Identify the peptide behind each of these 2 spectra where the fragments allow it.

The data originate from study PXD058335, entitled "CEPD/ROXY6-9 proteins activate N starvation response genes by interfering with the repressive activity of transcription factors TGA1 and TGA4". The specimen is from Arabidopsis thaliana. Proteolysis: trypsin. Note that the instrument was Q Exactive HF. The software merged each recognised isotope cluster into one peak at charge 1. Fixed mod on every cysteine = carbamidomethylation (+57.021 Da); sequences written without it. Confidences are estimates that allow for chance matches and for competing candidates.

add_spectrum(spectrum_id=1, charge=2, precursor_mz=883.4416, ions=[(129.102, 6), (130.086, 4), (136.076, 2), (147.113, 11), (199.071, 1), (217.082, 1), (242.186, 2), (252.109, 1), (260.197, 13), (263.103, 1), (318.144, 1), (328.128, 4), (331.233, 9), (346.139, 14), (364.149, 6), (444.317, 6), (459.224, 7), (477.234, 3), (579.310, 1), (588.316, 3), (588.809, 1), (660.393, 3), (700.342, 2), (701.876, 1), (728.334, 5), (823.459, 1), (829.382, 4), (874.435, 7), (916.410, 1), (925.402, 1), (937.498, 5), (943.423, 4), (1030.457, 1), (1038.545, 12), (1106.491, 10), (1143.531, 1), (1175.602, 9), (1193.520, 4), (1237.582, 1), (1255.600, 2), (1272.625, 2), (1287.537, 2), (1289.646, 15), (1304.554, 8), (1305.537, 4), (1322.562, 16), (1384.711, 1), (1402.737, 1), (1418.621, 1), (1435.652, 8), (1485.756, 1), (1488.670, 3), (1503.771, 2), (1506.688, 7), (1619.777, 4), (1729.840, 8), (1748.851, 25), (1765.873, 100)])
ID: FS[Formyl]TLNHTNYSELALK
Confidence: possible, 60%
Not ruled out: [Formyl]-FSTLNHTNYSELALK (unlikely, 25%)
These differ only in where the modification sits.
Annotation (first sequence):
precursor	1765.87
b11	1322.56
y11	1289.65
b3-H2O	346.14
y2	260.20
y9	1038.55
y1	147.11
b9	1106.49
y10	1175.60
y3	331.23
b11-H2O	1304.55
b12	1435.65
b13	1506.69
precursor-H2O 2+	874.44
b4-H2O	459.22
b3	364.15
y4	444.32
y1-H2O	129.10
b6	728.33
y8	937.50
y1-NH3	130.09
b8	943.42
b11-NH3	1305.54
b7	829.38
b10	1193.52
b14	1619.78
y6	660.39
b4	477.23
b13-H2O	1488.67
y13	1503.77
a6	700.34
imm(Y)	136.08
y2-H2O	242.19
y11-NH3	1272.63
y7	823.46
b12-NH3	1418.62
y12 2+	701.88
int. S[Formyl]T-H2O	199.07
y12	1402.74
y13-H2O	1485.76
int. S[Formyl]T	217.08
int. NH	252.11
b2	263.10
y12-H2O	1384.71

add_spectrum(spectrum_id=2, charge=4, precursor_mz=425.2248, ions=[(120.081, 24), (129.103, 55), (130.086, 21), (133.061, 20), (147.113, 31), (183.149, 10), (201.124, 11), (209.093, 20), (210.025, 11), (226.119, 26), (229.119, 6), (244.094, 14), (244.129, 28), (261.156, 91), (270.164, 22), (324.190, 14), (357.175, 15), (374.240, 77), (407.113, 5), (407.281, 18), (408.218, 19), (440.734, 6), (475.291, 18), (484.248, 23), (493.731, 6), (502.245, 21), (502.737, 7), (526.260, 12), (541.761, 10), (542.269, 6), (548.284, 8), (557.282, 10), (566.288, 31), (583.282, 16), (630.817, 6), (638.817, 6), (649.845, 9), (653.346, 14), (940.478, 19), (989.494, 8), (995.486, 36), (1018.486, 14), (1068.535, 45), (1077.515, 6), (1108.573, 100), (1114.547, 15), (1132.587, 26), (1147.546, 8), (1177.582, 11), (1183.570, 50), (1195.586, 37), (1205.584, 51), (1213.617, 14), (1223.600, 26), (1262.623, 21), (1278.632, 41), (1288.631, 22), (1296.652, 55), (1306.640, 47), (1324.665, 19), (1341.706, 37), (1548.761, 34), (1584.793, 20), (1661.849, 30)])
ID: no confident match